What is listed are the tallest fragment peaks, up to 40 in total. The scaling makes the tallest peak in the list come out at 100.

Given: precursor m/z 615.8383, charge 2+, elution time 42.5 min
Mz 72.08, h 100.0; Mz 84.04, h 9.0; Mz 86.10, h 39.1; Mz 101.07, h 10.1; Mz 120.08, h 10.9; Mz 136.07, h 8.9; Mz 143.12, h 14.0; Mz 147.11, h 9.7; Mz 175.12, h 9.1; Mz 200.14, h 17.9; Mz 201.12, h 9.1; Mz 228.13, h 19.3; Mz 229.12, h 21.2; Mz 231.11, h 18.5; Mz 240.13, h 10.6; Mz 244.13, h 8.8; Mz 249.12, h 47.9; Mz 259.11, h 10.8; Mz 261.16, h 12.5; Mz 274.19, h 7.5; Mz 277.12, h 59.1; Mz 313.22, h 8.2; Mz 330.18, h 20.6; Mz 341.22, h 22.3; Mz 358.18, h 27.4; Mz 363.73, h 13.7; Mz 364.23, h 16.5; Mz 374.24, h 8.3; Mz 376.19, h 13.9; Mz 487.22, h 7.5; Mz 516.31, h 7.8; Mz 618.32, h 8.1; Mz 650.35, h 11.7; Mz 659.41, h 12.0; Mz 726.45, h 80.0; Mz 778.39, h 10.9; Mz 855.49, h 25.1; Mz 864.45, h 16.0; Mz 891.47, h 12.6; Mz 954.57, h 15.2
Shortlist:
1. EFVEPLAALNK (confidence 50%)
2. EFVEPLAAINK (confidence 50%)
These differ only by I and L, which have the same mass.
Observed mass: 1229.662 Da
Ion assignments under the best match:
147.11,y1
261.16,y2
374.24,y3
516.31,y5
726.45,y7
363.73,y7²⁺
855.49,y8
954.57,y9
277.12,b2
376.19,b3
244.13,y2-NH3
259.11,b2-H2O
358.18,b3-H2O
487.22,b4-H2O
249.12,a2
200.14,LN-CO internal
228.13,LN internal
72.08,V immonium
84.04,E-H2O immonium
86.10,L/I immonium
120.08,F immonium

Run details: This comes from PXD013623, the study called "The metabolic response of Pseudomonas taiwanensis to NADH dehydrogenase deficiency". This one is from Pseudomonas taiwanensis. Cells sampled at OD600 0.5, 2.5 and after glucose depletion; proteins extracted from biomass and prepared for shotgun proteomics by a published protocol; LC-MS on an Agilent 6550 iFunnel Q-TOF. Experimental condition: strain: VLB120; material: cells. Proteolysis was carried out with trypsin. Instrument of acquisition: 6550 iFunnel Q-TOF LC/MS.